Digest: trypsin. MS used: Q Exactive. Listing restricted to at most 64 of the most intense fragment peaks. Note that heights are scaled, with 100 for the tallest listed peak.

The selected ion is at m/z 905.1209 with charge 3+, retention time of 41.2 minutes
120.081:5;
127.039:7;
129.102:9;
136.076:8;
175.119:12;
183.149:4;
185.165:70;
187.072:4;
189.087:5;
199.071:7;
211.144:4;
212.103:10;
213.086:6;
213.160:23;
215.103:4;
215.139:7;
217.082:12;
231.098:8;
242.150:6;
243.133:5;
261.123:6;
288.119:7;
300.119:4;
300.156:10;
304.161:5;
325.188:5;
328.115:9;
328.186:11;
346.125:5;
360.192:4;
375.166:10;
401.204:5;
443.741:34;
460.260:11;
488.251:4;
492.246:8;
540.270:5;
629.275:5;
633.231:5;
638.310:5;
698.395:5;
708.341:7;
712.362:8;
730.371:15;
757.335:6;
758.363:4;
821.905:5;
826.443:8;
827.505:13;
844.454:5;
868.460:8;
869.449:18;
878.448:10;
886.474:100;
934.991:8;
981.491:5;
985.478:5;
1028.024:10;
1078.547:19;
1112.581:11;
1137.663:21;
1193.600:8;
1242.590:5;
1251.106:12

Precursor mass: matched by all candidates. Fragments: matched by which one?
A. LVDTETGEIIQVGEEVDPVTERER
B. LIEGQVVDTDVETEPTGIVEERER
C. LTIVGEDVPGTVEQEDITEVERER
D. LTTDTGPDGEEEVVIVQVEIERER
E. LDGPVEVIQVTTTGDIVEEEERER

A. Matched b and y ions by option: 15 for A, 3 for B, 5 for C, 4 for D and 3 for E.

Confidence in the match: 99%
Interpreted peaks: 175.119 = y(1), 304.161 = y(2), 460.260 = y(3), 886.474 = y(7), 443.741 = y(7)++, 708.341 = y(12)++, 821.905 = y(14)++, 878.448 = y(15)++, 934.991 = y(16)++, 1028.024 = y(18)++, 1078.547 = y(19)++, 1193.600 = y(21)++, 1251.106 = y(22)++, 213.160 = b(2), 328.186 = b(3), 868.460 = y(7)-H2O, 869.449 = y(7)-NH3, 492.246 = y(8)-H2O++, 1242.590 = y(22)-NH3++, 540.270 = b(5)-H2O, 185.165 = a(2), 187.072 = int. GE, 189.087 = int. DT-CO, 199.071 = int. DT-H2O, 213.086 = int. DP, 215.103 = int. VD, 215.139 = int. EI-CO, 217.082 = int. DT, 231.098 = int. TE, 242.150 = int. IQ, 243.133 = int. EI, 288.119 = int. ETG, 300.156 = int. GEI, 328.115 = int. DTE-H2O, 346.125 = int. DTE, 401.204 = int. TGEI, 712.362 = int. PVTERE